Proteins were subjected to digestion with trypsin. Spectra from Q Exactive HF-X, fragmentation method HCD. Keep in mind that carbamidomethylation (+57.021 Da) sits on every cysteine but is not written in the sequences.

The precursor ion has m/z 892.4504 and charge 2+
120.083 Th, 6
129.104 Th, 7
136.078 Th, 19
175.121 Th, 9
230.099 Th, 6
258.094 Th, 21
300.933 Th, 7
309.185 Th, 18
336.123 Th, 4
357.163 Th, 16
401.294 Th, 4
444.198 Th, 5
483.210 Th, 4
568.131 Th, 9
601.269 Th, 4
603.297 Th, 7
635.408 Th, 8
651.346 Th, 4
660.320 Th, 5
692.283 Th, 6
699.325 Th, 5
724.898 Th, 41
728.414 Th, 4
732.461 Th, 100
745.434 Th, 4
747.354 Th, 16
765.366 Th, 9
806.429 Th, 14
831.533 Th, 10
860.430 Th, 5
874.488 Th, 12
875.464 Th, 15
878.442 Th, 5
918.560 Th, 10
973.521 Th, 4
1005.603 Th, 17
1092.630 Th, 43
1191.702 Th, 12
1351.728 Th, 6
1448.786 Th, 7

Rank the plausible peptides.
GDYPCVSSSVPPHLLR - 90%

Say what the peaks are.
imm Y 136.078
y1 175.121
PC-CO internal 230.099
PC internal 258.094
b3 336.123
PCV internal 357.163
y3 401.294
PCVS internal 444.198
y5 635.408
b6 692.283
y13²⁺ 724.898
y6 732.461
y14²⁺ 806.429
y7 831.533
y8 918.560
y9 1005.603
y10 1092.630
y11 1191.702
y12 1351.728
y13 1448.786

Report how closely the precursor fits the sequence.
Theoretical m/z = 892.4434, thus error = +7.8 ppm.

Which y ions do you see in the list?
y1, y3, y5, y6, y7, y8, y9, y10, y11, y12, y13 and y14.

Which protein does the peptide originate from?
Glutamyl aminopeptidase (pepA, A0AAW8R9U3, Carnobacterium divergens), residues 109 to 124.

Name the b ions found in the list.
b3 and b6.